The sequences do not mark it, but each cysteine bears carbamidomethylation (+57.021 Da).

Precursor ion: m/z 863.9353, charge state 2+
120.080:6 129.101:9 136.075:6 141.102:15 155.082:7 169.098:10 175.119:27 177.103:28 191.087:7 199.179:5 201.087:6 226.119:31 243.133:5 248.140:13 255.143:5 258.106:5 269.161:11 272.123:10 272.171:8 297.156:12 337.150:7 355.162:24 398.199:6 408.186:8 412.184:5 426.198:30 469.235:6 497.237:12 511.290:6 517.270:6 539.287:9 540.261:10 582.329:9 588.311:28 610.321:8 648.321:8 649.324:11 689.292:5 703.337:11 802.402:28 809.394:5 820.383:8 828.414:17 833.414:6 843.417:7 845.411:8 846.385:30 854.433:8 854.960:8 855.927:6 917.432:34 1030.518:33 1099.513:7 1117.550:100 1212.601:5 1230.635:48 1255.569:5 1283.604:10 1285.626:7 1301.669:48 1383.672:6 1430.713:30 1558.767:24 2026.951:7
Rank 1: APGAEALSLDVDASSAPR - very high, 99%
Modifications: none
Mass error: +1.6 ppm
Matched intensity: 70%
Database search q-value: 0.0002
Protein match: MOSC domain-containing protein (SRIMR7_14730, A0ABY3YZC9)
Position in protein: 75-92
Protein's organism: Streptomyces rimosus
Precursor neutral mass: 1725.856 Da
Peaks accounted for: 1117.550: y11, 1301.669: y13, 1230.635: y12, 917.432: y9, 1030.518: y10, 226.119: b3, 1430.713: y14, 426.198: b5, 802.402: y8, 588.311: y6, 175.119: y1, 1558.767: y16, 355.162: internal PGAE, 828.414: y17 2+, 141.102: a2, 497.237: b6, 297.156: b4, 703.337: y7, 269.161: a4, 169.098: b2, 272.123: internal AEA, 582.329: a7, 539.287: internal PGAEAL, 408.186: b5-H2O, 610.321: b7, 272.171: y2, 155.082: internal PG, 201.087: internal AE, 517.270: y5, 255.143: y2-NH3

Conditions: The sample under study is from Streptomyces rimosus subsp. rimosus. Conditions of this sample: material: cells. Digestion was done with trypsin. Measured on Q Exactive HF. Peaks come from MaxQuant's processed lists, in which most multiply charged fragments are given as 1+.